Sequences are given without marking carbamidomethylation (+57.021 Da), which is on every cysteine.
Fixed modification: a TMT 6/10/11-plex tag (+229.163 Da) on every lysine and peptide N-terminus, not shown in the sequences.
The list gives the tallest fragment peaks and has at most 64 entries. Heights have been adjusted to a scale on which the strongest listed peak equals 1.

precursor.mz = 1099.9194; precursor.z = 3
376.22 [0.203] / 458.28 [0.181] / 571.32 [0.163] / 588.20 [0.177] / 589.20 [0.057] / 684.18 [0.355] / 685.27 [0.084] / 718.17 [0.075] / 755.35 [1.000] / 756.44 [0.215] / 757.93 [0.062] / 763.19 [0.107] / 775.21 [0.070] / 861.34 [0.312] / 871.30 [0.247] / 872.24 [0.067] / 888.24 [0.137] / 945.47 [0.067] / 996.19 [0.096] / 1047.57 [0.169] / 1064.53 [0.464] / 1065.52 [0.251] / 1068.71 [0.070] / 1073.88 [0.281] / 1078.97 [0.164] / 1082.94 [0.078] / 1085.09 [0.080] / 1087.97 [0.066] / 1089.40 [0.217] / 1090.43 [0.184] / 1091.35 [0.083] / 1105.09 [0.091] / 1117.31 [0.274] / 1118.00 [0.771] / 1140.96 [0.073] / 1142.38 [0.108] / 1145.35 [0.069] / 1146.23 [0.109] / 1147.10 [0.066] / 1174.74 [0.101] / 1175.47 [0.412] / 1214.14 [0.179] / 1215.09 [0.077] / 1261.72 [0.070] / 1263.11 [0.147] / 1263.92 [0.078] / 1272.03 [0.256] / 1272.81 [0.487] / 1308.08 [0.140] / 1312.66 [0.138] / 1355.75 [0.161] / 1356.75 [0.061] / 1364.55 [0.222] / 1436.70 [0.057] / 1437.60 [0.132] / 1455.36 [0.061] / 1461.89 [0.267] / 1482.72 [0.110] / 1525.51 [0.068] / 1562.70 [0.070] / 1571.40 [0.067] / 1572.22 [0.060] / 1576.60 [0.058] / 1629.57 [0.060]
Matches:
1) VEILAPPN[+0.9840]GSVPGDRITFDAFPGEPDK - high, 90%
Modifications: deamidation on N8
Elemental formula: C144[13C]8H235N33[15N]2O46
Mass error: +0.9 ppm
Intensity explained: 66%
Bond coverage: 13 of 26
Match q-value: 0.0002
Protein match: Aminoacyl tRNA synthase complex-interacting multifunctional protein 1 (Aimp1, P31230)
Residues: 234-260
Precursor neutral mass: 3296.736 Da
Order not fixed by the main ion series: V1-E2, G9-V11, P12-D14, R15-D19, P22-E24, P25-D26
Assignments: y1 at 376.22 | y3 at 588.20 | y6 at 871.30 | y8 at 1089.40 | y13^2 at 861.34 | y16^2 at 996.19 | y19^2 at 1118.00 | y20^2 at 1175.47 | y22^2 at 1272.03 | y23^2 at 1308.08 | y24^2 at 1364.55 | b2 at 458.28 | b3 at 571.32 | b4 at 684.18 | b5 at 755.35 | b8 at 1064.53 | b14 at 1576.60 | b19^2 at 1105.09 | b20^2 at 1140.96 | b21^2 at 1214.14 | b24^2 at 1355.75 | b18^2 or b8-NH3 at 1047.57 | b22^2 or y22-H2O^2 at 1263.11 | b26^2 or b13 at 1461.89 | y3 M+1 at 589.20 | b4 M+1 at 685.27 | b5 M+1 at 756.44 | y6 M+1 at 872.24 | b8 M+1 at 1065.52 | y8 M+1 at 1090.43

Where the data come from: Organism: Mus musculus. Protein digestion was performed with trypsin. Fragmentation type: CID. Fragment m/z values are accurate only to about 0.5.